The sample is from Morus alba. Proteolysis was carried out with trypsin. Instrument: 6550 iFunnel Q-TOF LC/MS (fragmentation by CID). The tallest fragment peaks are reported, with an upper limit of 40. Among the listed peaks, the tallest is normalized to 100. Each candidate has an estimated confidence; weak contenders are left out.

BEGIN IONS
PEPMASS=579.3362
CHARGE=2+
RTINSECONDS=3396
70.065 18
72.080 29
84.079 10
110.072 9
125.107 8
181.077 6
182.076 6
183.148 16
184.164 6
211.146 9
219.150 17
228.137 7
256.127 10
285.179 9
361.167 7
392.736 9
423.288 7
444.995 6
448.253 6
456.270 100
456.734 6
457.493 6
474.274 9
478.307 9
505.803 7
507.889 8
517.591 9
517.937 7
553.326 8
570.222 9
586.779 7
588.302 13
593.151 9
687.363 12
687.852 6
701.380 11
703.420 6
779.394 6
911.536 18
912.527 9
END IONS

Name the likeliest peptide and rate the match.
FVPIINPTTR (fairly confident)

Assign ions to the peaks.
474.274  y4
588.302  y5
701.380  y6
911.536  y8
456.270  y8²⁺
505.803  y9²⁺
219.150  a2
183.148  int PI-CO
211.146  int PI
228.137  int IN
70.065  imm(P)
72.080  imm(V)

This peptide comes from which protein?
NADP-dependent glyceraldehyde-3-phosphate dehydrogenase (L484_014472, W9R5Q7, Morus notabilis), residues 32 to 41.